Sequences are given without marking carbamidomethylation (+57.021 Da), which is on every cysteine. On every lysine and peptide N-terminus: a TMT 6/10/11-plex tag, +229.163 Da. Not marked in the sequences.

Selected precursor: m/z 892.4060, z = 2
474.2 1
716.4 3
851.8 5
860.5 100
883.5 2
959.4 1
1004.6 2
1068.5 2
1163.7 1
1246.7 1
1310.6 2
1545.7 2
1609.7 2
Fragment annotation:
* 474.2 = y4
* 1068.5 = y9
* 716.4 = b4
* 959.4 = b6 +GW
* 1310.6 = b9 +GFM(+15.99)
* 1609.7 = b12 +PSD
* 883.5 = precursor-H2O 2+
First choice: NWGEGWGFM(+15.99)PSDR
Confidence: 90%
Runners-up: none
Theoretical neutral mass: 1782.7987 Da
Precursor mass error: -0.7 ppm
Matched intensity: 10%
Bond coverage: 4 of 12
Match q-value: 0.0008
Measured neutral mass: 1782.797 Da
Order taken from the database: N1-E4, G5-W6, G7-M9, P10-D12

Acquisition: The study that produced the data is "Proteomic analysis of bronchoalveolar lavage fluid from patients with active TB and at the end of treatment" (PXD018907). Taxon: Homo sapiens. The protein sample was treated with trypsin for digestion. Peptides were fragmented with CID and the spectra were recorded on Orbitrap Fusion Lumos. Expect fragment mass errors of up to 0.5 m/z.